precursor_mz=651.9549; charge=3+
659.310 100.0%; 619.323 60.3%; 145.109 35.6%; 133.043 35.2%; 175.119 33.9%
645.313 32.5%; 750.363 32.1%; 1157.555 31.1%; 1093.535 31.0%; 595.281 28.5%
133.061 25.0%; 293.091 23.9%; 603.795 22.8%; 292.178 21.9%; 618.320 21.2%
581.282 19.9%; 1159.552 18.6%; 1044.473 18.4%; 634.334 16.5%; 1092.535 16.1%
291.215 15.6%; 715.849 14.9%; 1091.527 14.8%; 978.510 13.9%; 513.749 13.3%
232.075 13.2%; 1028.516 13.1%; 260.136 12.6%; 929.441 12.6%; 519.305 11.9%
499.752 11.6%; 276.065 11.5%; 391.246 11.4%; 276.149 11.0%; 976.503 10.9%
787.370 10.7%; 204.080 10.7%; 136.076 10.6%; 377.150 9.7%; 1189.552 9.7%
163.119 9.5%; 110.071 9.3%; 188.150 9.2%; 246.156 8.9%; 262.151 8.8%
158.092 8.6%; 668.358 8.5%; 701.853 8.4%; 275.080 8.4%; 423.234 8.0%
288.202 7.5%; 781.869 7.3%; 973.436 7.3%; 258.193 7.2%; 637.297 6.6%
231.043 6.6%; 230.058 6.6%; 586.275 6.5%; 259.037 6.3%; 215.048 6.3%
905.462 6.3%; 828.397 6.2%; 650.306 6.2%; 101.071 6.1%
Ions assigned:
ion	m/z
y1 +N	133.061
y2 +C[+57.0215]	293.091
b1 +[+144.1021]-T	246.156
b4 +EHR	668.358
b7++ +PC[+57.0215]T	513.749
b8 +Y	1189.552
b8++	595.281
b9++ +Q	659.310
b10++ +L	715.849
y2-H2O	275.080
y2-NH3	276.065
b8-H2O++	586.275
b9-H2O++	650.306
imm Q	101.071
imm H	110.071
imm C(cam)	133.043
imm Y	136.076
tag ion	145.109
Plausible peptides:
#1 [+144.1021]-TEHRPC[+57.0215]TYQLC[+57.0215]AC[+57.0215]N - 99%
Chemical formula: C76[13C]3H124N25[15N]O26S3; Error: +0.8 ppm; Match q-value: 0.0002; Source protein: Protein MENT (Ment, Q569E4); Termini: one end was not made by the enzyme

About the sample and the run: Material from Mus musculus was analysed. Experimental condition: material: sperm; itraq mix: Cmtm4 knockout and wild type. Cleaved with trypsin. For these measurements the instrument was Q Exactive.